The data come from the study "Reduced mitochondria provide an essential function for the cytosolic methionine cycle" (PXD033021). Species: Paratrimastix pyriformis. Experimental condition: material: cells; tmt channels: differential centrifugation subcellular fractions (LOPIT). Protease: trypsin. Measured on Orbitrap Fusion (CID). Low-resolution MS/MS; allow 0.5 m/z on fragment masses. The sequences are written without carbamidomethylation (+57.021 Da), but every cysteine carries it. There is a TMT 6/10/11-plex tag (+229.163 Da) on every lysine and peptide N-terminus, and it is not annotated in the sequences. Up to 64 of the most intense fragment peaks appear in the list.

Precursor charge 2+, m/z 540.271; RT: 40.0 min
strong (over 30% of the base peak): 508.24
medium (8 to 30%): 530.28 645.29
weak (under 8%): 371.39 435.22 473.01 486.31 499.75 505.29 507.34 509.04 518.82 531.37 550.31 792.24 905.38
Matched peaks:
435.22  y3
550.31  y4
530.28  b3
645.29  b4
792.24  b5
905.38  b6
Likeliest peptide: NADDM[+15.9949]LR (99%)
Molecular formula: C40[13C]4H75N12[15N]O16S; Share of listed intensity explained: 18%; Organism: Paratrimastix pyriformis; Measured neutral mass: 1078.527 Da; Residues the ladder does not order: N1-D3